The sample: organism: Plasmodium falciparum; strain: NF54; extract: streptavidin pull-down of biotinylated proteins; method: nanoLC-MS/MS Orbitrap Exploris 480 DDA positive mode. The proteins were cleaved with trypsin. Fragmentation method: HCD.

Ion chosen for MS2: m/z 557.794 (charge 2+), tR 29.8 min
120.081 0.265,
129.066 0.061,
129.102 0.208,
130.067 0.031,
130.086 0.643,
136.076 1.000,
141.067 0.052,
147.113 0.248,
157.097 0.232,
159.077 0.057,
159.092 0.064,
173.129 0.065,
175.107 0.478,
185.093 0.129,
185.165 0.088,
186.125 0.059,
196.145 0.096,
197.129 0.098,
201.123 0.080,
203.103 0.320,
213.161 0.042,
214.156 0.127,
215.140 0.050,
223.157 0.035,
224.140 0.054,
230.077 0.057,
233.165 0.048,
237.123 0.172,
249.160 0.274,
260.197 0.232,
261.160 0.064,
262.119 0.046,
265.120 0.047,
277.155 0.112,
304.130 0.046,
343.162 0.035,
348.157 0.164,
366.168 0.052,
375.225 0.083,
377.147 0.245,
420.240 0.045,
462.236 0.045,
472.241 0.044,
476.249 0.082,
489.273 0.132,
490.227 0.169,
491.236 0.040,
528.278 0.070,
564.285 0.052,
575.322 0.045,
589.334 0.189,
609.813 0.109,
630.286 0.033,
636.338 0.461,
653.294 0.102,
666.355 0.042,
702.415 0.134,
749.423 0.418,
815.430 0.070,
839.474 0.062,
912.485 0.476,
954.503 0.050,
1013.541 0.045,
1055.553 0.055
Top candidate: TTYLFNDIK, 99%
Chemical formula: C52H79N11O16
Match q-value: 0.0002
Stretches of unproven order: none
Matched peaks:
120.081 0.265 [immonium F],
129.066 0.061 [?],
129.102 0.208 [y1-H2O],
130.067 0.031 [?],
130.086 0.643 [y1-NH3],
136.076 1.000 [immonium Y],
141.067 0.052 [?],
147.113 0.248 [y1],
157.097 0.232 [?],
159.077 0.057 [?],
159.092 0.064 [?],
173.129 0.065 [?],
175.107 0.478 [a2],
185.093 0.129 [b2-H2O],
185.165 0.088 [?],
186.125 0.059 [?],
196.145 0.096 [?],
197.129 0.098 [?],
201.123 0.080 [?],
203.103 0.320 [b2],
213.161 0.042 [?],
214.156 0.127 [?],
215.140 0.050 [?],
223.157 0.035 [?],
224.140 0.054 [?],
230.077 0.057 [ND internal],
233.165 0.048 [LF-CO internal],
237.123 0.172 [TY-CO internal],
249.160 0.274 [YL-CO internal],
260.197 0.232 [y2],
261.160 0.064 [LF internal],
262.119 0.046 [FN internal],
265.120 0.047 [TY internal],
277.155 0.112 [YL internal],
304.130 0.046 [?],
343.162 0.035 [NDI internal],
348.157 0.164 [b3-H2O],
366.168 0.052 [b3],
375.225 0.083 [y3],
377.147 0.245 [FND internal],
420.240 0.045 [?],
462.236 0.045 [?],
472.241 0.044 [y4-NH3],
476.249 0.082 [?],
489.273 0.132 [y4],
490.227 0.169 [?],
491.236 0.040 [?],
528.278 0.070 [?],
564.285 0.052 [?],
575.322 0.045 [?],
589.334 0.189 [?],
609.813 0.109 [?],
630.286 0.033 [?],
636.338 0.461 [y5],
653.294 0.102 [?],
666.355 0.042 [?],
702.415 0.134 [?],
749.423 0.418 [y6],
815.430 0.070 [?],
839.474 0.062 [?],
912.485 0.476 [y7],
954.503 0.050 [?],
1013.541 0.045 [y8],
1055.553 0.055 [?]
Likely also present: QIVLYTDHIITAER, 3+, precursor 557.98. Ions: y4 at 476.249, y5 at 589.334, y6 at 702.415, y7 at 839.474, y8 at 954.503, y9 at 1055.553